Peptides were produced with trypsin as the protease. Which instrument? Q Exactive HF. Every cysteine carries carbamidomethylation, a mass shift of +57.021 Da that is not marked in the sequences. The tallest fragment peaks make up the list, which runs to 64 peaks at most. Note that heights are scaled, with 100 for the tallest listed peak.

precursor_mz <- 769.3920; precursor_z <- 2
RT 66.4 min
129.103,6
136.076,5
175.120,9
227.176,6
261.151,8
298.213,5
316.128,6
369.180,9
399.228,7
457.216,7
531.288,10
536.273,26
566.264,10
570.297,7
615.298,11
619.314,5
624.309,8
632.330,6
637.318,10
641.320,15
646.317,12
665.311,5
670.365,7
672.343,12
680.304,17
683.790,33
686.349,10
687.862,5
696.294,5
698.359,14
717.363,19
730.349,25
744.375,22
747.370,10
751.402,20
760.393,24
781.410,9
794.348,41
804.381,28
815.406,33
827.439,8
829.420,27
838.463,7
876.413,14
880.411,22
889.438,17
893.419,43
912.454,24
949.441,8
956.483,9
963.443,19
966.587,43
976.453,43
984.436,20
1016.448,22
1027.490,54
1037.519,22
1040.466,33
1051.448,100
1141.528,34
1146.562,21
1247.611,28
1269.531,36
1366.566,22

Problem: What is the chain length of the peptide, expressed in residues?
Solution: It has 15 residues.

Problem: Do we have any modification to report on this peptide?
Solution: Reportable modification: yes; oxidation on M6 and oxidation on M11.

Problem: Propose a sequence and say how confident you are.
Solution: LLTGLM[Oxidation]VNNSM[Oxidation]AGGK - 0.99

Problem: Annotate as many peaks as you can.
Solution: y6 at 566.26 | y7 at 680.30 | y8 at 794.35 | y9 at 893.42 | y10 at 1040.47 | b2 at 227.18 | y1-H2O at 129.10 | y8-CH4SO at 730.35 | y9-CH4SO at 829.42 | y10-CH4SO at 976.45 | y12-CH4SO at 1146.56 | y13-CH4SO at 1247.61 | precursor-H2O(2+) at 760.39
Probable second peptide in the scan: VKIEPGVDPDDTYNETPYEK (3+, m/z 770.37): y4 at 536.27 | y5 at 637.32 | b8 at 838.46 | y7 at 880.41